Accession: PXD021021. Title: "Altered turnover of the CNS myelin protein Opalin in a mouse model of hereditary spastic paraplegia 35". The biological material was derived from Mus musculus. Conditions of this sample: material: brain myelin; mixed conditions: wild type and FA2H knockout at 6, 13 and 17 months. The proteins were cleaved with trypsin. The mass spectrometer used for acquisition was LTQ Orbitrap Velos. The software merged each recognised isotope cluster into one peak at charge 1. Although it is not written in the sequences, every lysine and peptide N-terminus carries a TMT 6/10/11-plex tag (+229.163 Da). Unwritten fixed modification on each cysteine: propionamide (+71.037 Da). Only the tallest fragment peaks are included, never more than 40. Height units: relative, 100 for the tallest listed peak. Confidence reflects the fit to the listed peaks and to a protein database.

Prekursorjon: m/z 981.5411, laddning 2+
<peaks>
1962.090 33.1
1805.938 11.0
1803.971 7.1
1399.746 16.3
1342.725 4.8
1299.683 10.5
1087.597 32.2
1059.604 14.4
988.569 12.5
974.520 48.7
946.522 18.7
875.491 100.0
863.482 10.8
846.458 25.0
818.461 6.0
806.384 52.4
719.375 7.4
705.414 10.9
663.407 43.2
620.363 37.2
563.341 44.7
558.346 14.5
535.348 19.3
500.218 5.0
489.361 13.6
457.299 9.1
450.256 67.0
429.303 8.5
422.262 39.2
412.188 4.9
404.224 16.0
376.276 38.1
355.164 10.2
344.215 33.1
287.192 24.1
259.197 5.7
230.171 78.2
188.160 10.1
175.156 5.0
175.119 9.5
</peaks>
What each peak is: [(376.276, "y1"), (489.361, "y2"), (663.407, "y3"), (875.491, "y5"), (988.569, "y6"), (1342.725, "y9"), (1399.746, "y10"), (287.192, "b1"), (450.256, "b2"), (563.341, "b3"), (620.363, "b4"), (846.458, "b6"), (974.520, "b7"), (1087.597, "b8"), (1299.683, "b10"), (259.197, "a1"), (422.262, "a2"), (535.348, "a3"), (818.461, "a6"), (946.522, "a7"), (1059.604, "a8"), (1962.090, "p"), (355.164, "internal PEQ"), (500.218, "internal LPDC"), (230.171, "intact tag")]
Interpretation: GYLGPEQLPDCLK
P(correct): 99%
PTMs: only the fixed ones; Precursor mass error: -1.1 ppm; Share of listed intensity explained: 78%; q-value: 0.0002; Observed mass: 1961.068 Da; Order not shown by the fragments: P5-E6, P9-D10